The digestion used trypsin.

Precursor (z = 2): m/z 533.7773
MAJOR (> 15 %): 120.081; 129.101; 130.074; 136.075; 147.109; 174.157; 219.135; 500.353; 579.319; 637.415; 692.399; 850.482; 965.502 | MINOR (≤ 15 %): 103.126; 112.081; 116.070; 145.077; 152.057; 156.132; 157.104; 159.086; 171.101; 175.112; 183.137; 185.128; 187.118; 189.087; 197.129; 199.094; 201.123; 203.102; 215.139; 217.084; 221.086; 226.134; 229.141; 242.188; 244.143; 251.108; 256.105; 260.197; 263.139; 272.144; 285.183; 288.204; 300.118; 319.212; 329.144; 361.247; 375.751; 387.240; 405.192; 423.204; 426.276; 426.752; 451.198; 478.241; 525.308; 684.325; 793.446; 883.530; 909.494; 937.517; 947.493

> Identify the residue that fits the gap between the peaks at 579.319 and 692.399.
The peaks are 113.080 apart, matching leucine or isoleucine (L/I) with residue mass 113.084.

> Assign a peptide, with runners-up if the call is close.
TN(deam)GTLSMTLK
Match probability: 0.99
Lower-ranked matches: none

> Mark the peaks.
y9+ = 965.50, y5+ = 579.32, y6+ = 692.40, y8+ = 850.48, y7+ = 793.45, b2+ = 217.08, y3+ = 361.25, y9-H2O+ = 947.49, a2+ = 189.09, y2+ = 260.20, y2-H2O+ = 242.19

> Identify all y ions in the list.
y2, y3, y5, y6, y7, y8 and y9.

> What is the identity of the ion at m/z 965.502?
Identity of m/z 965.502: y9+ - the last 9 residues (NGTLSMTLK), charge 1+.